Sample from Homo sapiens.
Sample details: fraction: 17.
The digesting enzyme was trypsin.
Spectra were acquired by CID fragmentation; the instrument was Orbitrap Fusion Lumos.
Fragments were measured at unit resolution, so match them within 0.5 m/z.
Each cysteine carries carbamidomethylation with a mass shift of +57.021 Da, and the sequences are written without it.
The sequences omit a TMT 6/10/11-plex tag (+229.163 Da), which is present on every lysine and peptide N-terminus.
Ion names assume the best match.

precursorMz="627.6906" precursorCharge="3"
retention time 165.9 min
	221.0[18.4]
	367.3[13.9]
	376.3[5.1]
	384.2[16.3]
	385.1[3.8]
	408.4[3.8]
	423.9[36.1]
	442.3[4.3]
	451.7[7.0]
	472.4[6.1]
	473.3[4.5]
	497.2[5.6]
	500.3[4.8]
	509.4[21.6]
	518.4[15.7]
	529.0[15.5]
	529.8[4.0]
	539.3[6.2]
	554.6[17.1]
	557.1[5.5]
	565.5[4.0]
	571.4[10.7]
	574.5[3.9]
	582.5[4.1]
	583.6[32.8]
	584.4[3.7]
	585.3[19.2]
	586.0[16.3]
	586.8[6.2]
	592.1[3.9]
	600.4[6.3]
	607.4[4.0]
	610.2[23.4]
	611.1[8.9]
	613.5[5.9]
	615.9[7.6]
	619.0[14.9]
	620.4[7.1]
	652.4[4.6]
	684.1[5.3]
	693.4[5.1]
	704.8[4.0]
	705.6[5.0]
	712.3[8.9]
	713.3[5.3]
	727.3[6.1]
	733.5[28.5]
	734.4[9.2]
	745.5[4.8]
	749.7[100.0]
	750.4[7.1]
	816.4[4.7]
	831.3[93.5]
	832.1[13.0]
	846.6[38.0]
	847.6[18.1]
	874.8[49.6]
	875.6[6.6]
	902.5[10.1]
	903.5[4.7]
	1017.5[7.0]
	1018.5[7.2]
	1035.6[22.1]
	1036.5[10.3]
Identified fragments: y2 at 221.0 | y3 at 384.2 | y4 at 497.2 | y6 at 712.3 | y9 at 1035.6 | b4 at 620.4 | b5 at 733.5 | b5^2+ at 367.3 | b6 at 846.6 | b6^2+ at 423.9 | b7^2+ at 472.4 | b8^2+ at 529.0 | b9^2+ at 585.3 | b12^2+ at 749.7 | b13^2+ at 831.3 | b14^2+ at 874.8 | y5-18 at 607.4 | y9-17 at 1018.5 | y3 isotope at 385.1 | y6 isotope at 713.3 | b5 isotope at 734.4 | b6 isotope at 847.6 | y9 isotope at 1036.5
Likeliest peptide: TAAFLLPILSQIYSD
Reliability: high, 90%
Modifications: only the fixed ones; Calculated monoisotopic mass: 1880.0498 Da; Matched intensity: 61%; Backbone bonds with an ion: 10 of 14; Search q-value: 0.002; Source protein: ATP-dependent RNA helicase DDX3X (DDX3X, O00571); Peptide ends: one end was not made by the enzyme; Residues the ladder does not order: T1-F4, S10-Q11